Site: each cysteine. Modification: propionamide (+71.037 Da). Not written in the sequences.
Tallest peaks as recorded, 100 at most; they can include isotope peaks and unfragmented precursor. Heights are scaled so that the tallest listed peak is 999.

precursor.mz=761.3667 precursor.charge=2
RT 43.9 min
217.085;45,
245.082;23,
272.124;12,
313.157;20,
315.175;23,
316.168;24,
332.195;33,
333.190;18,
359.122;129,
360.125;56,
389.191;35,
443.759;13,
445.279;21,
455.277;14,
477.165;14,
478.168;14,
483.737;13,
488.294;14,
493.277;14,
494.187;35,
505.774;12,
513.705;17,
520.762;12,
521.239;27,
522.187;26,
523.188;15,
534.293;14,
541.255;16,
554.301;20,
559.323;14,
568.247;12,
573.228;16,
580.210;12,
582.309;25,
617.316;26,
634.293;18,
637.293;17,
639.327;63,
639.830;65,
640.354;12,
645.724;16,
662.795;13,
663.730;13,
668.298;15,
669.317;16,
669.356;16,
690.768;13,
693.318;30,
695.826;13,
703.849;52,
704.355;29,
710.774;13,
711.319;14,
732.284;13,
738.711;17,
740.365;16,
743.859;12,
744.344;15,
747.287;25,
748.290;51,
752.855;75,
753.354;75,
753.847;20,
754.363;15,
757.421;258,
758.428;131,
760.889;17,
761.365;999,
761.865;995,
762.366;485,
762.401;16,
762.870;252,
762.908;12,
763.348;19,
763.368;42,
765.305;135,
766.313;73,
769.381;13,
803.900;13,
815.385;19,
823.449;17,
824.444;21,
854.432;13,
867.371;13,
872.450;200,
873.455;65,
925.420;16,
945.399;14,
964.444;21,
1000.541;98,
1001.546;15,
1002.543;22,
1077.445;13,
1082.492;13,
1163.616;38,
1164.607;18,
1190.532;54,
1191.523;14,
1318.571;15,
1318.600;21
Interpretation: DENYKDPTNLQGK, confident, 99%
Theoretical neutral mass: 1520.7107 Da
Precursor error: +5.3 ppm
Cleavages seen: 10 of 12
From protein: Spectrin alpha chain, non-erythrocytic 1 (SPTAN1, Q13813)
Protein positions: 69-81
Protein's organism: Homo sapiens
Specificity: one end was not made by the enzyme
Stretches of unproven order: P7-T8, G12-K13
Fragment matches:
mz,ion
217.085,a2
245.082,b2
332.195,y3
359.122,b3
360.125,b3 M+1
445.279,y4
494.187,a4
521.239,internal NYKD
522.187,b4
523.188,b4 M+1
559.323,y5
582.309,y10^2
639.327,y11^2
639.830,y11^2 M+1
703.849,y12^2
704.355,y12^2 M+1
747.287,b6-18
748.290,b6-17
752.855,precursor-17^2
753.354,precursor-17^2 M+1
757.421,y7
758.428,y7 M+1
761.365,precursor^2
761.865,precursor^2 M+1
762.366,precursor^2 M+2
762.870,precursor^2 M+3
765.305,b6
766.313,b6 M+1
854.432,y8-18
872.450,y8
873.455,y8 M+1
945.399,b8-18
1000.541,y9
1001.546,y9 M+1
1077.445,b9
1163.616,y10
1190.532,b10
1318.600,b11

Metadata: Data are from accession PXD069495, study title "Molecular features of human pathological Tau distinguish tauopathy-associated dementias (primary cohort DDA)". The material is from Homo sapiens. The sample was digested using trypsin. Which instrument? timsTOF Pro.